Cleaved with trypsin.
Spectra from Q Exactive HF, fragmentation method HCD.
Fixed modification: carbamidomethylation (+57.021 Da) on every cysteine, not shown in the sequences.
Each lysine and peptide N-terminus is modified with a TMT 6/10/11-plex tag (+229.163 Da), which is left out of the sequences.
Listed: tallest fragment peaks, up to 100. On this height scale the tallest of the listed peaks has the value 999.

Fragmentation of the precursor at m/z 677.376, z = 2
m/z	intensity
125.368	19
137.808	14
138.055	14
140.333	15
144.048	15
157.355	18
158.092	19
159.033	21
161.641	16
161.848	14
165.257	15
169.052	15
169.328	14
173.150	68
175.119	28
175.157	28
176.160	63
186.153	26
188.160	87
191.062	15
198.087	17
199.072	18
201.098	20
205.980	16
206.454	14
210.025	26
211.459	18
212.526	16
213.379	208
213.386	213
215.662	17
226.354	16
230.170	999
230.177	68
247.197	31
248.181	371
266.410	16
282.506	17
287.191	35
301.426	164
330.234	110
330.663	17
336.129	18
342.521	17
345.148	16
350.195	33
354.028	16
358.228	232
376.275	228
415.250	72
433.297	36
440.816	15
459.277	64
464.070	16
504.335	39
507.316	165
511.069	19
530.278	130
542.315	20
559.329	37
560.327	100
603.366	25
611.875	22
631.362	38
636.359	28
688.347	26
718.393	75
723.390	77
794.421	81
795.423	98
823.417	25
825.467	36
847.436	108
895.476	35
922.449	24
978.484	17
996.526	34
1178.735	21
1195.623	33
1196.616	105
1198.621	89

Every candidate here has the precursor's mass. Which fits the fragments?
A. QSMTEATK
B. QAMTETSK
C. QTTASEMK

C
Compare the matched b and y ions: 4 for A, 4 for B and 14 for C.

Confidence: 99%
Ions assigned: 230.170: cleaved tag | 330.234: a1 | 358.228: b1 | 376.275: y1 | 459.277: b2 | 507.316: y2 | 542.315: b3-18 | 560.327: b3 | 603.366: a4 | 631.362: b4 | 636.359: y3 | 718.393: b5 | 723.390: y4 | 794.421: y5 | 847.436: b6 | 895.476: y6 | 978.484: b7 | 996.526: y7
Probable second peptide in the scan: GQDASYAGK, 2+, precursor 677.87. Ions: 415.250: b2 | 433.297: y2 | 504.335: y3 | 530.278: b3 | 688.347: b5 | 825.467: y6 | 922.449: b7